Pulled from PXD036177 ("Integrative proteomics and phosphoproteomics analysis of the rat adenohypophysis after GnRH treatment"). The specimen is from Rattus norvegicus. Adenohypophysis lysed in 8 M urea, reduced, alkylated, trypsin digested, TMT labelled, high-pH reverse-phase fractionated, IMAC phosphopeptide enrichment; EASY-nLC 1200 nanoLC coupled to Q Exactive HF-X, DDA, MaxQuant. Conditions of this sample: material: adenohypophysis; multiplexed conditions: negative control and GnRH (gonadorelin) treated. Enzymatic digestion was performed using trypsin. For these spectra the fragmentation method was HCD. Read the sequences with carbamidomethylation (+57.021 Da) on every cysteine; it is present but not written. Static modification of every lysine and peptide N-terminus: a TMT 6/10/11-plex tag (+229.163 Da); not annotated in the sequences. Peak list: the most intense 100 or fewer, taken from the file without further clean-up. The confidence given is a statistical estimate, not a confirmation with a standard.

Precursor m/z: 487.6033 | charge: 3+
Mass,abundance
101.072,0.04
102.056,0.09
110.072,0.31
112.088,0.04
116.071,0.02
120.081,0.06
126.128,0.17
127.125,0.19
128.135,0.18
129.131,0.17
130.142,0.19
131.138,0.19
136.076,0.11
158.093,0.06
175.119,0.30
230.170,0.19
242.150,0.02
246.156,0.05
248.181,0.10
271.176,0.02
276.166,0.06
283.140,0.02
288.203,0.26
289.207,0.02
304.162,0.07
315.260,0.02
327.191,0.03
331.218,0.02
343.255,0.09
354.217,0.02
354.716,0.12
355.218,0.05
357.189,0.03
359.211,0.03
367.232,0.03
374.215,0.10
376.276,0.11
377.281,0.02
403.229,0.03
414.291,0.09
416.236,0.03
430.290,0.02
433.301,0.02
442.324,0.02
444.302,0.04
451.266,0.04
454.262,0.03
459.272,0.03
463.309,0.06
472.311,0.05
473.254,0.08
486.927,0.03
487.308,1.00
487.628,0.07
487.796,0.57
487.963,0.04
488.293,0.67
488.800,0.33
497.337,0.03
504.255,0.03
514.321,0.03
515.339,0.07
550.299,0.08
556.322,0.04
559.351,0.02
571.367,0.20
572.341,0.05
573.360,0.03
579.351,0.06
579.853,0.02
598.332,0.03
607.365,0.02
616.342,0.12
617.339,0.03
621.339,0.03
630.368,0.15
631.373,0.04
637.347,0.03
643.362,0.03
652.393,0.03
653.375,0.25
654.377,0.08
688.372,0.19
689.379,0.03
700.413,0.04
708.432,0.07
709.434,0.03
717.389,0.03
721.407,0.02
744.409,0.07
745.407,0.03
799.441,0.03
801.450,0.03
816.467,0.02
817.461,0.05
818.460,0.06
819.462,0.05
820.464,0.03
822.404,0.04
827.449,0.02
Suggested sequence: LATDNTELQAR (prob. 0.99)
Chemical formula: C58[13C]4H106N17[15N]O22 | Calculated monoisotopic mass: 1459.7834 Da | Intensity explained: 30% | Backbone bonds with an ion: 9 of 10 | Precursor neutral mass: 1459.788 Da | Order taken from the database: E7-L8
Explained peaks:
175.119 → y1+
246.156 → y2+
374.215 → y3+
616.342 → y5+
717.389 → y6+
343.255 → b1+
414.291 → b2+
515.339 → b3+
630.368 → b4+
744.409 → b5+
158.093 → y1-NH3+
357.189 → y3-NH3+
598.332 → y5-H2O+
827.449 → b6-H2O+
315.260 → a1+
101.072 → imm. Q
102.056 → imm. E
112.088 → imm. R-NH3
230.170 → cleaved tag
126.128 → tag reporter
127.125 → tag reporter
128.135 → tag reporter
129.131 → tag reporter
130.142 → tag reporter
131.138 → tag reporter
617.339 → y5+ isotope
631.373 → b4+ isotope
745.407 → b5+ isotope